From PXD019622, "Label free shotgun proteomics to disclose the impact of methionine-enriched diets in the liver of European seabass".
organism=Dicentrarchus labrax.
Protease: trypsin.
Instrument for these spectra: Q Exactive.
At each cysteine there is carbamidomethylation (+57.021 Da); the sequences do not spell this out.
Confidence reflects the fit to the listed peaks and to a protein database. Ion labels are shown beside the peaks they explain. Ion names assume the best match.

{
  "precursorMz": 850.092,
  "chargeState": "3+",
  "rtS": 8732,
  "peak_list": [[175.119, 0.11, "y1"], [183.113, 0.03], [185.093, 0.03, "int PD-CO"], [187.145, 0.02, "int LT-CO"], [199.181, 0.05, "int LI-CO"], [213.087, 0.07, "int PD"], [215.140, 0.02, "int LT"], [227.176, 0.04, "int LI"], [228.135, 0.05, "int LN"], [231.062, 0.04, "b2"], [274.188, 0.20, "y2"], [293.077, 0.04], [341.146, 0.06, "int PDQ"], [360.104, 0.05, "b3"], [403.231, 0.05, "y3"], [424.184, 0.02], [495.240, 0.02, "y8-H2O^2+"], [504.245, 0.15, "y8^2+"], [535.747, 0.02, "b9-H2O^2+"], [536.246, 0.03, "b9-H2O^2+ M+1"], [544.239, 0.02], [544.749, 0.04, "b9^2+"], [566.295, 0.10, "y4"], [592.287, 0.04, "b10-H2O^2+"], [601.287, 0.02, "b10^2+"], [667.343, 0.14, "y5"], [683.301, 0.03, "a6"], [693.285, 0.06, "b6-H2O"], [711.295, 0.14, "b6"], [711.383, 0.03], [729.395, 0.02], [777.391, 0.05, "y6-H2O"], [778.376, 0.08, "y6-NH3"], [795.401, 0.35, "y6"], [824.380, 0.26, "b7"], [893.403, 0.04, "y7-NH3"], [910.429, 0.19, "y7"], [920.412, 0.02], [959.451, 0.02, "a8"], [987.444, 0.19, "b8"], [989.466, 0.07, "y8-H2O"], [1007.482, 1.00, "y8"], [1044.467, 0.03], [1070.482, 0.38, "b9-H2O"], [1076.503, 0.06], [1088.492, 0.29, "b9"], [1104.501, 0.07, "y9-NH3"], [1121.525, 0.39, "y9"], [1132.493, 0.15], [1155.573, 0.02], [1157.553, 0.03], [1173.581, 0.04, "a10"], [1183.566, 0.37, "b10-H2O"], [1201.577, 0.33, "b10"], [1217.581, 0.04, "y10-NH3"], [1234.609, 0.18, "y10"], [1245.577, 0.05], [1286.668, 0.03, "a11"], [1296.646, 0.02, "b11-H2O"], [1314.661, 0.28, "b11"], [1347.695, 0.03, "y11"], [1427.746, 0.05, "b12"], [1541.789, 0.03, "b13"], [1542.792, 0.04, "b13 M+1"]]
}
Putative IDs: {"DDELTHLYTLILNPDQTYEVR": "99%"}
Modified residues: none
Elemental formula: C113H174N28O39
Monoisotopic mass: 2547.2493 Da
Share of listed intensity explained: 92%
Precursor neutral mass: 2547.254 Da
Residues whose order the peaks leave open: L4-H6